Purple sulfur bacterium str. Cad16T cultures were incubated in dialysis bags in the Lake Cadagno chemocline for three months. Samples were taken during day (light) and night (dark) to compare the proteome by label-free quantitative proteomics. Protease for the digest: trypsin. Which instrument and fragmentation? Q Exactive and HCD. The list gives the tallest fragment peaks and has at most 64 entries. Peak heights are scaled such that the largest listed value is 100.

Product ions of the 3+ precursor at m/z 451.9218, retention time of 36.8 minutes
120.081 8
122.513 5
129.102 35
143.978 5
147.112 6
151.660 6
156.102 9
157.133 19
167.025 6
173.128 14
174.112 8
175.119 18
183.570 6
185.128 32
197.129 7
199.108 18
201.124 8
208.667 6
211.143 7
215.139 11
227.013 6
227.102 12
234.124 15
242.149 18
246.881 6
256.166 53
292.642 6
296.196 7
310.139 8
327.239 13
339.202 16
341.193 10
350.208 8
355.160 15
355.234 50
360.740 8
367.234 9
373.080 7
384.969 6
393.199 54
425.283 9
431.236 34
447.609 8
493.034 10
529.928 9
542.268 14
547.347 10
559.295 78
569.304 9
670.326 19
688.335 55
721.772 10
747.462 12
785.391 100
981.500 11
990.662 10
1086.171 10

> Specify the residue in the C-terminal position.
R, that is, arginine.

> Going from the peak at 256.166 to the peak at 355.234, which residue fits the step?
The distance between the peaks is 99.068, which fits the residue mass of valine (V), 99.068.

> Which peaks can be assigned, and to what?
157.133 [a2], 175.119 [y1], 185.128 [b2], 197.129 [int LT-H2O], 199.108 [int TP], 215.139 [int LT], 227.102 [int PE], 242.149 [int AAV], 256.166 [b3], 327.239 [a4], 355.160 [int PEQ], 355.234 [b4], 393.199 [y6(2+)], 431.236 [y3], 542.268 [y4-NH3], 559.295 [y4], 670.326 [y5-H2O], 688.335 [y5], 785.391 [y6]

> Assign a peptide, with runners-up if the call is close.
IAAVLTPEQQQR, 0.99

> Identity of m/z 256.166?
That peak, m/z 256.166, is b3: the first 3 residues (IAA), charge 1+.